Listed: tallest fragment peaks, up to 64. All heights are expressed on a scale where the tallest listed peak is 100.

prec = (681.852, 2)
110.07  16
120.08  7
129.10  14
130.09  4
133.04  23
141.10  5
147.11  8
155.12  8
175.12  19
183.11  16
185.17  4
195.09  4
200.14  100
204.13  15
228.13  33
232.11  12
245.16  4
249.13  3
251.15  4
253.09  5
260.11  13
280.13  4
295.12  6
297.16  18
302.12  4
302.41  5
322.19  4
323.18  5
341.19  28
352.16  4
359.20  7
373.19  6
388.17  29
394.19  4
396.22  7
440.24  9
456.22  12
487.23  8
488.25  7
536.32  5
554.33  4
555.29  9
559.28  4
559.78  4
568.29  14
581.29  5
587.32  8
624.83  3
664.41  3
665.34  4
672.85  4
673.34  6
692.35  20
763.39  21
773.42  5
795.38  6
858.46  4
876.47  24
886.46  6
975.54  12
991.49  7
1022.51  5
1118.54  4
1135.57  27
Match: NIC[Carbamidomethyl]VLAHVDHGK, probability 0.99
Chemical formula: C58H95N19O17S
Calculated mass: 1361.6874 Da
Cleavages seen: 11 of 11
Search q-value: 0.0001
Protein's organism: Homo sapiens
Observed mass: 1361.689 Da
Residues the ladder does not order: none
Annotation:
| m/z | ion |
|---|---|
| 147.11 | y1 |
| 204.13 | y2 |
| 341.19 | y3 |
| 456.22 | y4 |
| 555.29 | y5 |
| 692.35 | y6 |
| 763.39 | y7 |
| 876.47 | y8 |
| 975.54 | y9 |
| 1135.57 | y10 |
| 568.29 | y10++ |
| 624.83 | y11++ |
| 228.13 | b2 |
| 388.17 | b3 |
| 487.23 | b4 |
| 1022.51 | b9 |
| 129.10 | y1-H2O |
| 130.09 | y1-NH3 |
| 323.18 | y3-H2O |
| 373.19 | y7-H2O++ |
| 858.46 | y8-H2O |
| 1118.54 | y10-NH3 |
| 559.28 | y10-H2O++ |
| 559.78 | y10-NH3++ |
| 200.14 | a2 |
| 672.85 | precursor-H2O++ |
| 673.34 | precursor-NH3++ |
| 195.09 | HG internal |
| 232.11 | C[Carbamidomethyl]V-CO internal |
| 253.09 | DH internal |
| 260.11 | C[Carbamidomethyl]V internal |
| 322.19 | LAH internal |
| 352.16 | HVD internal |
| 110.07 | imm. H |
| 133.04 | imm. C(cam) |

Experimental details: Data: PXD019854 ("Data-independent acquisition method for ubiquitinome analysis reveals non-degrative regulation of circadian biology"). The sample was taken from Homo sapiens. Sample conditions: strain: U2OS; material: cells; treatment: MG132 (proteasome inhibitor); dose: 10 µM; time: 4 h; medium: DMEM with 10% fetal bovine serum; extract: diGly (K-ε-GG) antibody enrichment; fraction: pool P2. Digested with trypsin. These are HCD spectra acquired on Q Exactive.